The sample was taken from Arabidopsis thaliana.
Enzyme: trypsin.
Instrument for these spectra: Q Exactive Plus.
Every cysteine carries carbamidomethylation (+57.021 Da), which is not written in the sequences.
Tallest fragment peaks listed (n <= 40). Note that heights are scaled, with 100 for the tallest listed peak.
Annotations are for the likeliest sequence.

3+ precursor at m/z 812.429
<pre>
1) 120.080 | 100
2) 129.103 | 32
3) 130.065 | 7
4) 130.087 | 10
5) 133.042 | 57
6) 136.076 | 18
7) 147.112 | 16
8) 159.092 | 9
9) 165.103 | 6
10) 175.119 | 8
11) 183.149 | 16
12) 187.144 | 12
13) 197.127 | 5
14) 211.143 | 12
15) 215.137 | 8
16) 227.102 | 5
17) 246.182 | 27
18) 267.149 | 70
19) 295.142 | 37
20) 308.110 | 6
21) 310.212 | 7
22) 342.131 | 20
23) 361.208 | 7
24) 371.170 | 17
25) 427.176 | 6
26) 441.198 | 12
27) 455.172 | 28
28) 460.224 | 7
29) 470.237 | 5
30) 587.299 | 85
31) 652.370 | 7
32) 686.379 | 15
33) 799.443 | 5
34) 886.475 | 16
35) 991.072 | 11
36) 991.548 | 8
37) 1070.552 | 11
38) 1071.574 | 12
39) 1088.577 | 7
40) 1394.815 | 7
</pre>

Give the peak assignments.
120.08: imm F; 129.10: y_1-H2O; 130.09: y_1-NH3; 133.04: imm C(cam); 147.11: y_1; 159.09: imm W; 183.15: internal PI-CO; 197.13: internal VP; 211.14: internal PI; 227.10: internal PE; 246.18: y_2; 267.15: a_2; 295.14: b_2; 310.21: internal PIV; 342.13: internal PED; 361.21: y_3; 427.18: a_3; 441.20: internal VPED; 455.17: b_3; 470.24: internal CPIV; 587.30: y_5; 686.38: y_6; 799.44: y_7; 886.48: y_8; 991.07: y_17^2; 1070.55: y_9-H2O; 1088.58: y_9

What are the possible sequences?
1) FFCPIVNLDKLW(ox)SLVPEDVK	85%

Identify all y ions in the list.
y1, y2, y3, y5, y6, y7, y8, y9 and y17.

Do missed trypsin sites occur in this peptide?
1; cleavage was missed after K10.

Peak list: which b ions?
b2 and b3.

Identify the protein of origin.
Large ribosomal subunit protein uL15y (RPL27AB, Q9LR33), residues 68 to 87; the same sequence is also encoded elsewhere (other genes: 1).